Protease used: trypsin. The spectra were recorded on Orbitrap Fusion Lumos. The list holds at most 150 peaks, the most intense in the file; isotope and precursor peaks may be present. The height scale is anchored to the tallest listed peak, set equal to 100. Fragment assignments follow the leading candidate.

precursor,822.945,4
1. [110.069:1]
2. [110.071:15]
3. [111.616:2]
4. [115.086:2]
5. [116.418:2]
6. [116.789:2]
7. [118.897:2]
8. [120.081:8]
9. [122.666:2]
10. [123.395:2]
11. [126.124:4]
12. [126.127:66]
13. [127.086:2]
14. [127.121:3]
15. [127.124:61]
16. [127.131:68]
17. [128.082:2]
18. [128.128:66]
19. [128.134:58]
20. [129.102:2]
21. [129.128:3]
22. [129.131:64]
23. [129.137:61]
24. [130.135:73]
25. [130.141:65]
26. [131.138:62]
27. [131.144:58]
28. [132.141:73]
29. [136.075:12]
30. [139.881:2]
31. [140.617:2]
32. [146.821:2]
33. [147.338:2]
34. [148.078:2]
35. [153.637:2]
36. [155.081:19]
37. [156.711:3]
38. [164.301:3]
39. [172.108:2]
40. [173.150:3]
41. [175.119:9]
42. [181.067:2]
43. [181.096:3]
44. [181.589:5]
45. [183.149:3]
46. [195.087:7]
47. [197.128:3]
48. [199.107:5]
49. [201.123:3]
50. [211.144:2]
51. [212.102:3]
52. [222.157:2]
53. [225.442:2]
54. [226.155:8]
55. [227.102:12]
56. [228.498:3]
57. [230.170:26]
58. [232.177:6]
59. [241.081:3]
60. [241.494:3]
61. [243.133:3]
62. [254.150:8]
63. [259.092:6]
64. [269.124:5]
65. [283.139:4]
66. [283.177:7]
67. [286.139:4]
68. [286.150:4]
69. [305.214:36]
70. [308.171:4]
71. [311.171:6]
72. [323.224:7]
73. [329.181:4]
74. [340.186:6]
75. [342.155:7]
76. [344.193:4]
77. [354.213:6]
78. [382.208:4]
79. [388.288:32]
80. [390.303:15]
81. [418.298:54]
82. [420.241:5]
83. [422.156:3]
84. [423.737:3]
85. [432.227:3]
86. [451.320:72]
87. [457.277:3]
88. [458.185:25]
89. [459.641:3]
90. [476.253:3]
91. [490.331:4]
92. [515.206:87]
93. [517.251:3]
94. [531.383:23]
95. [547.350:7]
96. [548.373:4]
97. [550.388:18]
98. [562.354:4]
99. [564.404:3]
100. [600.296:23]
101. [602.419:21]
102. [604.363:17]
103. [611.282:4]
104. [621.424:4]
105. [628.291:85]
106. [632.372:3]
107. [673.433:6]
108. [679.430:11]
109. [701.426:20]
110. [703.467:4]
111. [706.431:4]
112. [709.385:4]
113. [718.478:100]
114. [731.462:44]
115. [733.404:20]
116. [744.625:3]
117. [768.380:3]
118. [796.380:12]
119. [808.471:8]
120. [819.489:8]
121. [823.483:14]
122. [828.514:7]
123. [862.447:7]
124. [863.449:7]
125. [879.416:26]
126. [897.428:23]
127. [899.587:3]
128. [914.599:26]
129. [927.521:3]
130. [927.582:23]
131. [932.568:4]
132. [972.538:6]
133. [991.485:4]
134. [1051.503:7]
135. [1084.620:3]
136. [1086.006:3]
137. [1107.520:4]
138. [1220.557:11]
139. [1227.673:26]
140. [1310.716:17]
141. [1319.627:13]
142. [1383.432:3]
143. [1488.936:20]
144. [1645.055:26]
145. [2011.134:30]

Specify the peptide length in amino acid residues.
The peptide is 25 residues long.

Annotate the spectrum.
451.320 = y1 +K[+304.2071], 550.388 = y2 +V, 679.430 = y3 +E, 808.471 = y4 +E, 1084.620 = y6 +LY, 1310.716 = y8 +PE, 2011.134 = y12, 458.185 = b3 +[+42.0106]-MFH, 515.206 = b4 +G, 628.291 = b5 +I, 796.380 = b7 +PA, 897.428 = b8 +T, 1051.503 = b10 +PG, 879.416 = b8-H2O, 517.251 = b10-H2O²⁺, 600.296 = a5, 768.380 = a7, 254.150 = int PGV, 269.124 = int PGN, 283.139 = int GAPG, 308.171 = int HGI, 311.171 = int PGVG, 340.186 = int PEL, 342.155 = int FHG, 382.208 = int PGVGA, 422.156 = int YEE, 701.426 = int PGNK[+304.2071], 927.521 = int PGNK[+304.2071]PE, 110.071 = Imm-H, 120.081 = Imm-F, 136.075 = Imm-Y, 305.214 = whole tag, 126.124 = reporter ion, 126.127 = reporter ion, 127.121 = reporter ion, 127.124 = reporter ion, 127.131 = reporter ion, 128.128 = reporter ion, 128.134 = reporter ion, 129.128 = reporter ion, 129.131 = reporter ion, 129.137 = reporter ion, 130.135 = reporter ion, 130.141 = reporter ion, 131.138 = reporter ion, 131.144 = reporter ion, 132.141 = reporter ion

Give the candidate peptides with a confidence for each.
[+42.0106]-MFHGIPATPGVGAPGNK[+304.2071]PELYEEVK[+304.2071] 99%